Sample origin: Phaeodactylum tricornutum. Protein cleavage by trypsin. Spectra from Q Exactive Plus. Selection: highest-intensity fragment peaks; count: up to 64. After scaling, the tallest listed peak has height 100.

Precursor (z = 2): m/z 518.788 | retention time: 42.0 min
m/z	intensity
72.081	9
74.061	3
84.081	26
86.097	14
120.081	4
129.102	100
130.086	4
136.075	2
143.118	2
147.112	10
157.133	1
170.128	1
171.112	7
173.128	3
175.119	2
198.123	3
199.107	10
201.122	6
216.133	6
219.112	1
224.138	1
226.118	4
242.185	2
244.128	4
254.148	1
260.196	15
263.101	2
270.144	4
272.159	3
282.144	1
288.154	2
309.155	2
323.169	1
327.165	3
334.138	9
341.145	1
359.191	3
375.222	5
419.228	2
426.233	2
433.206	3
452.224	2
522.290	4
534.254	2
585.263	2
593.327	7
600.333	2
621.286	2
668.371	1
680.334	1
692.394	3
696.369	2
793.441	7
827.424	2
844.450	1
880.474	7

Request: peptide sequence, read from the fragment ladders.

With a charge of 2+, the precursor at m/z 518.788 amounts to 1035.561 Da as a neutral molecule.

y series (read from the C-terminus; start 19.018, water plus a proton):
y1 147.112: +128.094 = K
y2 260.196: +113.084 = L/I
y3 375.222: +115.026 = D
y4 522.290: +147.068 = F
y5 593.327: +71.037 = A
y6 692.394: +99.067 = V
y7 793.441: +101.047 = T
y8 880.474: +87.033 = S
What remains between the final y ion and the whole peptide (MH+)? 156.09 = V with the terminal +57.02

(cam)-VSTVAFDIK matches; calculated mass 1035.560 Da. The mass differences alone cannot distinguish L from I.

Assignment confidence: fairly high
Peak labels: y1 at 147.112 | y2 at 260.196 | y3 at 375.222 | y4 at 522.290 | y5 at 593.327 | y6 at 692.394 | y7 at 793.441 | y8 at 880.474 | b2 at 244.128 | y1-NH3 at 130.086 | y2-H2O at 242.185 | b2-H2O at 226.118 | b3-H2O at 327.165 | b4-H2O at 426.233 | a1 at 129.102 | a2 at 216.133 | int(VA-CO) at 143.118 | int(VA) at 171.112 | int(TV-CO) at 173.128 | int(TV) at 201.122 | int(AF) at 219.112 | int(TVA-H2O) at 254.148 | int(FD) at 263.101 | int(STV-H2O) at 270.144 | int(TVA) at 272.159 | int(STV) at 288.154 | int(AFD) at 334.138 | int(STVA) at 359.191 | int(TVAF) at 419.228 | int(VAFD) at 433.206 | V immonium at 72.081 | T immonium at 74.061 | K-NH3 immonium at 84.081 | L/I immonium at 86.097 | F immonium at 120.081